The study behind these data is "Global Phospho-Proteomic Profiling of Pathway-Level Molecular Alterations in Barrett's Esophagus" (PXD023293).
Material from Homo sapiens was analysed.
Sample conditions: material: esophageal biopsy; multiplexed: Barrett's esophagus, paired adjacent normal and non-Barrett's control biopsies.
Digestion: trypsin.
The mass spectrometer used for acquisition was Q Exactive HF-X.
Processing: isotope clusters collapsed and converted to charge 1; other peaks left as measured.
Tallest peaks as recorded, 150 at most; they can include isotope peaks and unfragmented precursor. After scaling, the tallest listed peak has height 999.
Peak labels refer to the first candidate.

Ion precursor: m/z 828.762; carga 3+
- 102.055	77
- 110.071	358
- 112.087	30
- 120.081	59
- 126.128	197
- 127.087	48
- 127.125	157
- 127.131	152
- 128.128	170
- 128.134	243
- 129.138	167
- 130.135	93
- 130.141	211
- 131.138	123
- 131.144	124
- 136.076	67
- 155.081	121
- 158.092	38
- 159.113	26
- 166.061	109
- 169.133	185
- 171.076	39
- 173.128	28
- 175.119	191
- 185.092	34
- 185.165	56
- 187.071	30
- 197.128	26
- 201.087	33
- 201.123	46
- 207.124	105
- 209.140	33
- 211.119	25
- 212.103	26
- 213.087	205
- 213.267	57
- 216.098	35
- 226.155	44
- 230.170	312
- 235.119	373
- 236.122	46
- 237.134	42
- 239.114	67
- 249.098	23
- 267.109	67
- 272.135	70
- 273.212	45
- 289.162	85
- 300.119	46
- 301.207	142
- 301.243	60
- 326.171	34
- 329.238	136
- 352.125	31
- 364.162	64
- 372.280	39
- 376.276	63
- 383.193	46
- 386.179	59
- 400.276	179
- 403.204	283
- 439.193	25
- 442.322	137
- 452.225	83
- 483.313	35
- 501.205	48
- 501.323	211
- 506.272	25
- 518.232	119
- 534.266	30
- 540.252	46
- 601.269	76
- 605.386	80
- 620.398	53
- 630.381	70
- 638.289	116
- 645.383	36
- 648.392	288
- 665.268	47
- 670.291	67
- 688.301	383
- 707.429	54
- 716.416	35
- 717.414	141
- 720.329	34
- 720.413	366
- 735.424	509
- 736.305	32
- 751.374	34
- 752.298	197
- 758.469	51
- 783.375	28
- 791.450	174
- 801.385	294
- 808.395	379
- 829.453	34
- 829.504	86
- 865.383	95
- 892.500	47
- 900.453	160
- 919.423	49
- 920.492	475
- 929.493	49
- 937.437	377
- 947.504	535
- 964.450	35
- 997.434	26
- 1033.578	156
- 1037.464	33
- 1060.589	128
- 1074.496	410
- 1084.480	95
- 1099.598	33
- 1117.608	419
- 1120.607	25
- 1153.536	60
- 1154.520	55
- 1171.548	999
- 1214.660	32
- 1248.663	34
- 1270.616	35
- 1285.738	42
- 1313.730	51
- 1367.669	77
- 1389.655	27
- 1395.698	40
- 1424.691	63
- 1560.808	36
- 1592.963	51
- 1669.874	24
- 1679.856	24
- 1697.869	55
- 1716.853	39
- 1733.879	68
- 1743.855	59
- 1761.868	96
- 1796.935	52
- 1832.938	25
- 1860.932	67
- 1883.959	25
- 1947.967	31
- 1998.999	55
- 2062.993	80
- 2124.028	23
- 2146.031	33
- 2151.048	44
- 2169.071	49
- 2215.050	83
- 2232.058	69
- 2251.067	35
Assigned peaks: y1 175.119, y2 289.162, y3 452.225, y5 638.289, y6 751.374, y7 808.395, y8 937.437, y9 1074.496, y10 1171.548, y11 1270.616, y12 1367.669, y13 1424.691, b1 301.207, b2 400.276, b3 501.323, b4 648.392, b5 735.424, b7 947.504, b8 1060.589, b9 1117.608, b10 1214.660, b11 1313.730, y1-NH3 158.092, y2-NH3 272.135, y8-H2O 919.423, y10-H2O 1153.536, y10-NH3 1154.520, b3-H2O 483.313, b4-H2O 630.381, b5-H2O 717.414, b7-H2O 929.493, b9-H2O 1099.598, a1 273.212, a2 372.280, a4 620.398, a5 707.429, a11 1285.738, internal GP-CO 127.087, internal GP 155.081, internal PV-CO 169.133, internal VT-CO 173.128, internal SP 185.092, internal EG 187.071, internal PV 197.128, internal VT 201.123, internal PH-CO 207.124, internal PD 213.087, internal PH 235.119, internal HE-CO 239.114, internal HE-H2O 249.098, internal HE 267.109, internal SPD 300.119, internal PDL 326.171, internal PHE 364.162, internal PDLG 383.193, internal PHEGL 534.266, Imm-E 102.055, Imm-H 110.071, Imm-R-NH3 112.087, Imm-F 120.081, Imm-Y 136.076, tag ion 230.170, reporter 126.128, reporter 127.125, reporter 127.131, reporter 128.128, reporter 128.134, reporter 129.138, reporter 130.135, reporter 130.141, reporter 131.138, reporter 131.144, internal PH 13C 236.122
Possible peptides:
1) [TMT6plex]-AVTFSPDLGPVPHEGLGEYNR [99%]
PTMs: a TMT 6/10/11-plex tag on the N-terminus
Molecular formula: C109[13C]4H171N28[15N]O34
Calculated monoisotopic mass: 2483.2648 Da
Bonds covered: 18 of 20
Neutral mass: 2483.264 Da
Order not shown by the fragments: P6-D7, G17-E18